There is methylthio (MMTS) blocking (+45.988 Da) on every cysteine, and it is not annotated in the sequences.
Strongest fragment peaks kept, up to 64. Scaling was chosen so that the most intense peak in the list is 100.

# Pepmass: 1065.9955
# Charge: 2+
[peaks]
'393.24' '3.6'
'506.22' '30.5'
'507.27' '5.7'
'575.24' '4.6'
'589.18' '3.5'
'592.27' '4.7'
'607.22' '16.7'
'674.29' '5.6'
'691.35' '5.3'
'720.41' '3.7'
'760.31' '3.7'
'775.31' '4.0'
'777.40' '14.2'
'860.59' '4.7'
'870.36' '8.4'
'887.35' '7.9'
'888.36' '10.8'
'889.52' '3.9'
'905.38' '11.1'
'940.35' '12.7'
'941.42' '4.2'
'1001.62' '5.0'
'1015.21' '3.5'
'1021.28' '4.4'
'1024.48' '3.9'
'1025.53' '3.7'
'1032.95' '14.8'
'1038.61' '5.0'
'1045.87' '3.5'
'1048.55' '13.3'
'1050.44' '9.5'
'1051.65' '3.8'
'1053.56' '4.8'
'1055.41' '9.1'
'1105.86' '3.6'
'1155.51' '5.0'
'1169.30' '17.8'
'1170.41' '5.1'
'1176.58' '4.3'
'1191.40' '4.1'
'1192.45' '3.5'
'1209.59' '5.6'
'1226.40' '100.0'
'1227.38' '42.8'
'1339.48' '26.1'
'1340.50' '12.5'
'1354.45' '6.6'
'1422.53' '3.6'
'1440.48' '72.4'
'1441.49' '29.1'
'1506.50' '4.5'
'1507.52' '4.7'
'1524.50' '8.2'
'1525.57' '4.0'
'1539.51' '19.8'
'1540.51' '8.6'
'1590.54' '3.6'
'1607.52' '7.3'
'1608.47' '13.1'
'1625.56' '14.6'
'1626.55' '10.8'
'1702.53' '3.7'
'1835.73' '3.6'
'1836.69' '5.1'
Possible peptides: {"AQDNYVTLGNDYGLTPICK": 0.99}
Modified residues: only the fixed ones
Explained intensity: 83%
Cleavages seen: 13 of 18
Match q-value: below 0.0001
From protein: Fatty acid synthase (BEMITA_LOCUS7657, A0A9P0F5D1)
Protein positions: 2353-2371
Species: Bemisia tabaci
Measured neutral mass: 2129.976 Da
Peak annotations: {"506.22": "y(4)", "507.27": "y(4) isotope", "575.24": "b(5)-NH3", "589.18": "y(5)-H2O", "592.27": "b(5)", "607.22": "y(5)", "674.29": "b(6)-NH3", "691.35": "b(6)", "720.41": "y(6)", "760.31": "y(7)-NH3", "775.31": "b(7)-NH3", "777.40": "y(7)", "887.35": "b(8)-H2O", "888.36": "b(8)-NH3", "889.52": "b(8)-NH3 isotope", "905.38": "b(8)", "940.35": "y(8)", "941.42": "y(8) isotope", "1055.41": "y(9)", "1169.30": "y(10)", "1170.41": "y(10) isotope", "1191.40": "b(11)", "1192.45": "b(11) isotope", "1226.40": "y(11)", "1227.38": "y(11) isotope", "1339.48": "y(12)", "1340.50": "y(12) isotope", "1354.45": "b(12)", "1422.53": "y(13)-H2O", "1440.48": "y(13)", "1441.49": "y(13) isotope", "1506.50": "b(14)-H2O", "1507.52": "b(14)-NH3", "1524.50": "b(14)", "1525.57": "b(14) isotope", "1539.51": "y(14)", "1540.51": "y(14) isotope", "1607.52": "b(15)-H2O", "1608.47": "b(15)-NH3", "1625.56": "b(15)", "1626.55": "b(15) isotope", "1702.53": "y(15)", "1835.73": "b(17)"}

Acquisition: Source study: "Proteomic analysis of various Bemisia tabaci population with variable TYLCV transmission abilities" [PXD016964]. Species sampled: Bemisia tabaci. Experimental condition: material: whole adult insects; medium: cotton seedlings. Enzymatic digestion was performed using trypsin. MS/MS acquired on LTQ Orbitrap Velos. The fragment scans are low resolution (about ±0.5 m/z).